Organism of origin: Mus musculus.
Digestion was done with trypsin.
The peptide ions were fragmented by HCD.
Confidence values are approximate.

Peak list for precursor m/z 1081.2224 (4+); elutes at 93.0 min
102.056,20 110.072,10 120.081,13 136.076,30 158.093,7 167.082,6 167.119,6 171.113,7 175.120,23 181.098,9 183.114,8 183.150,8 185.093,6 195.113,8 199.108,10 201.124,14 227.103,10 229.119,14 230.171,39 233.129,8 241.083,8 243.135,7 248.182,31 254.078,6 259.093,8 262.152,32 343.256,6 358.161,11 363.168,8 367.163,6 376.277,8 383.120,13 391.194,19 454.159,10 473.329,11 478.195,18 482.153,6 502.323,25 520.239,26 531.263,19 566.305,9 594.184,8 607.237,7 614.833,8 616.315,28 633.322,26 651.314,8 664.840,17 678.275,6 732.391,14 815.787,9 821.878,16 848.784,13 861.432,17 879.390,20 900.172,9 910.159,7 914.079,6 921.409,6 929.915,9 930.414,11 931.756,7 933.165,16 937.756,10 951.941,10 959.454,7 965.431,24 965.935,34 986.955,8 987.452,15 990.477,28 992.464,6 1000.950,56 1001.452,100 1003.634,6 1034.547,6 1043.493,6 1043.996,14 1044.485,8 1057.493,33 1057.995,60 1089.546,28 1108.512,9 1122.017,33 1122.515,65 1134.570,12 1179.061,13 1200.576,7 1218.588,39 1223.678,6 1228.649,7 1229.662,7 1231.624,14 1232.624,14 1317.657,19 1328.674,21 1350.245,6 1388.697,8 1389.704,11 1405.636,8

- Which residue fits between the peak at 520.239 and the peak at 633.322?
  The separation is 113.083, consistent with leucine or isoleucine (L/I) at residue mass 113.084.

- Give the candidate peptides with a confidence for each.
  (+229.16)-EGDELGEGERPEDDTAAIELS(+79.97)S(+79.97)DEAVEVEEVIEESR (prob. 0.99)

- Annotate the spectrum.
  102.06 immonium E
158.09 y1-NH3
175.12 y1
230.17 tag ion
262.15 y2
358.16 internal DEL
391.19 y3
520.24 y4
531.26 b3
633.32 y5
651.31 b10^2+
732.39 y6
821.88 b13^2+
861.43 y7
879.39 b14^2+
921.41 b15-NH3^2+
929.92 b15^2+
930.41 b15^2+ M+1
959.45 b7
965.43 b16^2+
965.94 b16^2+ M+1
990.48 y8
1000.95 b17^2+
1001.45 b17^2+ M+1
1057.49 b18^2+
1058.00 b18^2+ M+1
1089.55 y9
1122.02 b19^2+
1122.52 b19^2+ M+1
1200.58 y10-H2O
1218.59 y10
1317.66 y11
1388.70 y12
1389.70 y12 M+1

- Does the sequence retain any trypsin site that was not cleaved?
  Zero missed sites.